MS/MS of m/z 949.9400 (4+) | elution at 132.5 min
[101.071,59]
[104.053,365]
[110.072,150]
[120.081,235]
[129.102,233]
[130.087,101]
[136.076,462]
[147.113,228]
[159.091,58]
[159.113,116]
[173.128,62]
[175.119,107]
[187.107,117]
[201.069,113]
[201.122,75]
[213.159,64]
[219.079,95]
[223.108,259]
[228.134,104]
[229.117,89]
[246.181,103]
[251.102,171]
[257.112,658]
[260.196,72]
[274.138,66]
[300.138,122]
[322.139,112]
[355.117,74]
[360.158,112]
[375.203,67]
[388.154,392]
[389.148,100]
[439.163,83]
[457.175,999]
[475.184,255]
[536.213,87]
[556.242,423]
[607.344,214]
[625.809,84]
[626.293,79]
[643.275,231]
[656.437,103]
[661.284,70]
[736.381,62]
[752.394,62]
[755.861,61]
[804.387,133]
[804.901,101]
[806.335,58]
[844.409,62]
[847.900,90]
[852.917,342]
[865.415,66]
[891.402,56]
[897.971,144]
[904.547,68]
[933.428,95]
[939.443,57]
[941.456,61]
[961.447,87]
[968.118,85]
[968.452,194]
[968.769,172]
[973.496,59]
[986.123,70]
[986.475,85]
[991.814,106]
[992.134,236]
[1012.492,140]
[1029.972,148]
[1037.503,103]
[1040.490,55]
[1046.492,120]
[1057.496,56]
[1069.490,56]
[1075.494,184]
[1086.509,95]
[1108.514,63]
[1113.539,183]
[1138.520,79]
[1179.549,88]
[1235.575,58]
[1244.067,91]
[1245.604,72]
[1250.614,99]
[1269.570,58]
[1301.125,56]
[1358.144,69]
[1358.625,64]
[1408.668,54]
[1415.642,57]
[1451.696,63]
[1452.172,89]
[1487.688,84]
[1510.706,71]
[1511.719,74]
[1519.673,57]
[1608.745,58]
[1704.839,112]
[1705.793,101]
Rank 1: [Formyl]-EVMSVSYASTNLEWLHGC[Carbamidomethyl]PPPYHTFEEPTYVK
Reliability: highly likely
Calculated monoisotopic mass: 3795.7225 Da
Precursor mass error: +2.2 ppm
Intensity explained: 70%
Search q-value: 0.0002
Precursor neutral mass: 3795.731 Da
Stretches of unproven order: E1-V2, V5-S6, S9-L12, G17-C18, P21-Y22, P28-Y30
Labelled peaks: 104.053 is immonium M, 110.072 is immonium H, 120.081 is immonium F, 129.102 is y1-H2O, 130.087 is y1-NH3, 136.076 is immonium Y, 147.113 is y1, 159.091 is immonium W, 159.113 is int(SV-CO), 187.107 is int(SV), 201.069 is int(MS-H2O), 219.079 is int(MS), 223.108 is int(SY-CO), 228.134 is int(NL), 229.117 is a2, 246.181 is y2, 251.102 is int(SY), 257.112 is b2, 274.138 is int(SVS), 322.139 is int(SYA), 355.117 is int(HGC[Carbamidomethyl]), 360.158 is a3, 388.154 is b3, 457.175 is b4-H2O, 475.184 is b4, 556.242 is b5-H2O, 607.344 is y5, 625.809 is y10^2, 643.275 is b6-H2O, 661.284 is b6, 736.381 is y6, 755.861 is y12^2, 804.387 is y13^2, 806.335 is b7-H2O, 844.409 is y14-NH3^2, 852.917 is y14^2, 865.415 is y7, 961.447 is y16^2, 968.118 is y24^3, 968.452 is y24^3 M+1, 991.814 is y25^3, 1012.492 is y8, 1029.972 is y17^2, 1086.509 is y18^2, 1113.539 is y9, 1179.549 is y19^2, 1235.575 is y20-NH3^2, 1244.067 is y20^2, 1250.614 is y10, 1451.696 is y24^2, 1510.706 is y12, 1511.719 is y12 M+1, 1704.839 is y14

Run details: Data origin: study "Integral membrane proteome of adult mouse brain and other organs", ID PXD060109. The sample was sourced from Mus musculus. Sample details: genotype: wild type; material: skeletal muscle; extract: integral membrane fraction (carbonate-extracted); time: adult. The protease here was trypsin.